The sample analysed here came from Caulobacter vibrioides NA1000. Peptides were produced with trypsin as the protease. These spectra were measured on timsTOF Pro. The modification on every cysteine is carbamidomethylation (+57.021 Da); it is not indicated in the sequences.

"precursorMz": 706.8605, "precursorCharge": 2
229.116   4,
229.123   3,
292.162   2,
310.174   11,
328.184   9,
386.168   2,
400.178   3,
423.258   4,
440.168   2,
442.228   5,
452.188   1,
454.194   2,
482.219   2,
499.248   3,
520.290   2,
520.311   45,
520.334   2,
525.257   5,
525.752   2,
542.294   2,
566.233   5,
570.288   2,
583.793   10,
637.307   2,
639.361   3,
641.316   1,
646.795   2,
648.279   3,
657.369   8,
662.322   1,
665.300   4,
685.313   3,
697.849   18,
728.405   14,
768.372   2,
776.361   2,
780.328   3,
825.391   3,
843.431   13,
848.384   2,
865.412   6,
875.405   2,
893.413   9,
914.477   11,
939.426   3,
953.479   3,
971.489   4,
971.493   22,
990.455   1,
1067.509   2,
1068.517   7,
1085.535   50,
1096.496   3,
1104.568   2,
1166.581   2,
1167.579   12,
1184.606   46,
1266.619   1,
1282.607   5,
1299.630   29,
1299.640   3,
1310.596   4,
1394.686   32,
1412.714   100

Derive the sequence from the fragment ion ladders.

Precursor (2+) at m/z 706.8605: neutral mass 1411.706 Da.

y series, C-terminal residue first, counted from water plus a proton (19.018):
y2 310.174: +291.156 = a gap consistent with K + Y
y3 423.258: +113.084 = L/I
y4 520.311: +97.053 = P
y5 657.369: +137.058 = H
y6 728.405: +71.036 = A
y7 843.431: +115.026 = D
y8 914.477: +71.046 = A
y9 971.493: +57.016 = G
y10 1085.535: +114.042 = N
y11 1184.606: +99.071 = V
y12 1299.630: +115.024 = D
The whole peptide (MH+) lies 113.08 above the last y ion, matching L/I

The b ions, taken from the N-terminus, build up from a proton (1.007):
b2 229.116: +228.109 = a gap consistent with D + L/I, or E + V, or M + P
b3 328.184: +99.068 = V
b4 442.228: +114.044 = N
b5 499.248: +57.020 = G
b6 570.288: +71.040 = A
b7 685.313: +115.025 = D
b9 893.413: +208.100 = a gap consistent with A + H
b10 990.455: +97.042 = P
b12 1266.619: +276.164 = a gap consistent with L/I + Y
Delta mass, final b ion to full peptide (MH+ minus water): 128.08 = K

From b 1266.619, y 310.174 and the neutral mass: 163.07 = Y

The matched peptide reads IDVNGADAHPLYK and has a calculated mass of 1411.710 Da. The steps do not tell L from I, so the letters chosen there are not shown by the ladders.

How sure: high, 99%
Fragment matches:
229.116: b2
292.162: y2-H2O
310.174: y2
328.184: b3
386.168: internal DVNG
423.258: y3
442.228: b4
482.219: b5-NH3
499.248: b5
520.311: y4
542.294: a6
570.288: b6
583.793: y11-H2O 2+
641.316: y12-H2O 2+
657.369: y5
685.313: b7
697.849: precursor-H2O 2+
728.405: y6
843.431: y7
865.412: a9
875.405: b9-H2O
893.413: b9
914.477: y8
953.479: y9-H2O
971.493: y9
990.455: b10
1067.509: y10-H2O
1068.517: y10-NH3
1085.535: y10
1166.581: y11-H2O
1167.579: y11-NH3
1184.606: y11
1266.619: b12
1282.607: y12-NH3
1299.630: y12
1412.714: precursor